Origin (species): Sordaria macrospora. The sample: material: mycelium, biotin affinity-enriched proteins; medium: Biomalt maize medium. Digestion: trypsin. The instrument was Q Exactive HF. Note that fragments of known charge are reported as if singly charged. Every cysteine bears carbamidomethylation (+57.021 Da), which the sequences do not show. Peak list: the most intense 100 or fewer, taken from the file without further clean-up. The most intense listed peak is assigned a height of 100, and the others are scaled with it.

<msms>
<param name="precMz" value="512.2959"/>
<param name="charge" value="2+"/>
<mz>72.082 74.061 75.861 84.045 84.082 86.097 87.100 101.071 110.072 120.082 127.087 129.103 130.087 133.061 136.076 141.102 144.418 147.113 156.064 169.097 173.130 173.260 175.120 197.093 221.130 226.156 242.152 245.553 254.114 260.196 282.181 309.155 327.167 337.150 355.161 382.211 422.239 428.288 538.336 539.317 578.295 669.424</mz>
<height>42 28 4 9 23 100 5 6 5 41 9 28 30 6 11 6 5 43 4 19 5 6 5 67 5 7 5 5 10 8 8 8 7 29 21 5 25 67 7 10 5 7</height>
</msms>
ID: VN[-17.0265]GTLQPAIK, probability 75%
Ion assignments: 147.113 [y(1)], 260.196 [y(2)], 428.288 [y(4)], 669.424 [y(6)], 197.093 [b(2)], 254.114 [b(3)], 355.161 [b(4)], 129.103 [y(1)-H2O], 130.087 [y(1)-NH3], 539.317 [y(5)-NH3], 337.150 [b(4)-H2O], 578.295 [b(6)-H2O], 169.097 [a(2)], 327.167 [a(4)], 242.152 [int LQ], 282.181 [int PAI], 72.082 [imm. V], 74.061 [imm. T], 84.045 [imm. Q-NH3], 84.082 [imm. K-NH3], 86.097 [imm. L/I], 101.071 [imm. Q], 87.100 [imm. L/I iso1]